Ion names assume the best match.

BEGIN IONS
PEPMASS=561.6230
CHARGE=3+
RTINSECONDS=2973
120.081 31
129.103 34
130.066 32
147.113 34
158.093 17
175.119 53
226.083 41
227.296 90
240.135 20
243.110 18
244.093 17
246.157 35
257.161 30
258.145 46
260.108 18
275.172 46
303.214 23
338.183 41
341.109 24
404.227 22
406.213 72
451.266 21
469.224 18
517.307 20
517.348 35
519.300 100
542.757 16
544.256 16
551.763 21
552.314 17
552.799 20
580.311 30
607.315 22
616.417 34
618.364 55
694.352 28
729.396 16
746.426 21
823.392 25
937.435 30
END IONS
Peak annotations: {"147.113": "y1 +K", "275.172": "y2 +Q", "406.213": "y3 +M", "519.300": "y4 +L", "618.364": "y5 +V", "746.426": "y6 +Q", "338.183": "b3 +LSH", "451.266": "b4 +L", "580.311": "b5 +E", "694.352": "b6 +N", "823.392": "b7 +E", "937.435": "b8 +N", "469.224": "b8++", "129.103": "y1-H2O", "257.161": "y2-H2O", "258.145": "y2-NH3", "729.396": "y6-NH3", "552.314": "a5", "226.083": "internal EN-H2O", "243.110": "internal NQ", "244.093": "internal EN", "260.108": "internal MQ"}
Likeliest peptide: LSHLENENQVLMQK
ID confidence: near certain, 99%
PTMs: none | Formula: C71H119N21O24S | Calculated monoisotopic mass: 1681.8458 Da | Precursor error: +0.8 ppm | Explained intensity: 59% | Bond coverage: 11 of 13 | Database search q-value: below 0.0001 | Observed mass: 1681.847 Da | Stretches of unproven order: L1-H3

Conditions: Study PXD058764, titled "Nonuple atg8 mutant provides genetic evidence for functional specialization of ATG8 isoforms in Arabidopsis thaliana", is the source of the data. The origin of the sample is Arabidopsis thaliana. The sample: strain: Col-0; material: seedlings, 7-day-old; extract: streptavidin pull-down of biotinylated proteins, on-bead trypsin digest. Digest: trypsin. Acquired on Orbitrap Exploris 480 with HCD.